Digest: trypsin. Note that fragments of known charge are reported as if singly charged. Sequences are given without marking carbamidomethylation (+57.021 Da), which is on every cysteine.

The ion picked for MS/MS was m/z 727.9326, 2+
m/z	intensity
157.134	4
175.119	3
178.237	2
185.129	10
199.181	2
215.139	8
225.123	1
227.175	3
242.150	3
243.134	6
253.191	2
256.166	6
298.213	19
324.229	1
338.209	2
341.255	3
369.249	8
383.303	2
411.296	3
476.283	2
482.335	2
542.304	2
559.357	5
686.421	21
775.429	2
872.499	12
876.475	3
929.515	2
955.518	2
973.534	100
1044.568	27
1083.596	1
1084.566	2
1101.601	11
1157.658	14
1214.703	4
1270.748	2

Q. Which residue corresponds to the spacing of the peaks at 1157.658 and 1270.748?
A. Observed difference: 113.090. Matching residue: leucine or isoleucine (L/I). Residue mass: 113.084.

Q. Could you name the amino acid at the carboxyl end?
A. R, arginine.

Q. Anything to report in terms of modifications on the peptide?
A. The answer is no.

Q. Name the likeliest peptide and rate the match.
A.
- ALLLAPTTDLSAIR 0.99

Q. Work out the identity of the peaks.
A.
mz,ion
157.134,a2+
175.119,y1+
185.129,b2+
199.181,int. LL-CO
227.175,int. LL
298.213,b3+
383.303,a4+
411.296,b4+
482.335,b5+
559.357,y5+
775.429,y7+
876.475,y8+
955.518,y9-H2O+
973.534,y9+
1044.568,y10+
1157.658,y11+
1270.748,y12+

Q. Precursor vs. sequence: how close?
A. The error is +0.1 ppm relative to the theoretical m/z of 727.9325.

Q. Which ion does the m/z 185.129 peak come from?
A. The signal at m/z 185.129 corresponds to b2+, namely the first 2 residues (AL), charge 1+.